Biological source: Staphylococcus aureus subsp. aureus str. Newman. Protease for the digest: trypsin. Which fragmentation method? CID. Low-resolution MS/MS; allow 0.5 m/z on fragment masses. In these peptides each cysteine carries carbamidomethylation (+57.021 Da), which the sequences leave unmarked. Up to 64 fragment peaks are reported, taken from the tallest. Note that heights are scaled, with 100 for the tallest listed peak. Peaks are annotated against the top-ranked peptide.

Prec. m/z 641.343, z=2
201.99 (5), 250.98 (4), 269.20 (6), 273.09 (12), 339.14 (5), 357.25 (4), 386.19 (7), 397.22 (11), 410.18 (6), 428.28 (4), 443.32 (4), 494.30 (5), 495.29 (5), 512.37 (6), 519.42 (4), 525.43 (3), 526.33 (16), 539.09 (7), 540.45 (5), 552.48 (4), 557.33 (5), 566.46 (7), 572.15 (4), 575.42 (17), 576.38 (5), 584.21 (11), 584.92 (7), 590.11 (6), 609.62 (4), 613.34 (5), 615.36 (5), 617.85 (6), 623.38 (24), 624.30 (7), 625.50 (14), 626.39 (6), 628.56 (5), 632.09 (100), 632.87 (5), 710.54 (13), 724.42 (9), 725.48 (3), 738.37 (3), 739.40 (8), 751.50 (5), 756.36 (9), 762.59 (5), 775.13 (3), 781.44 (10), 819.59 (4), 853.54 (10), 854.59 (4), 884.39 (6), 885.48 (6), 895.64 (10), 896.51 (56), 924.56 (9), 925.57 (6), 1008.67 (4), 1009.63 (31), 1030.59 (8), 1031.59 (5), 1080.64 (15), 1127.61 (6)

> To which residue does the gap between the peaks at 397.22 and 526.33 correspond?
The residue matching the gap of 129.11 is glutamate (E), residue mass 129.04.

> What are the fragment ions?
y3 +LEK[Label:13C(6)15N(2)] at 397.22, y4 +E at 526.33, y6 +AL at 710.54, y7 +A at 781.44, y8 +D at 896.51, y9 +I at 1009.63, y10 +A at 1080.64, y11++ +S at 584.21, b2 +NS at 201.99, b3 +A at 273.09, b4 +I at 386.19, b8 at 756.36, b9 +E at 885.48, b11 +LE at 1127.61, y11-H2O++ at 575.42, b8-H2O at 738.37, b8-NH3 at 739.40, a7 at 615.36, parent-H2O++ at 632.09

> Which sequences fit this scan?
NSAIDAALELEK[Label:13C(6)15N(2)] - 99%

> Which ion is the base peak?
That peak, m/z 632.09, is parent-H2O++: the whole peptide after loss of water.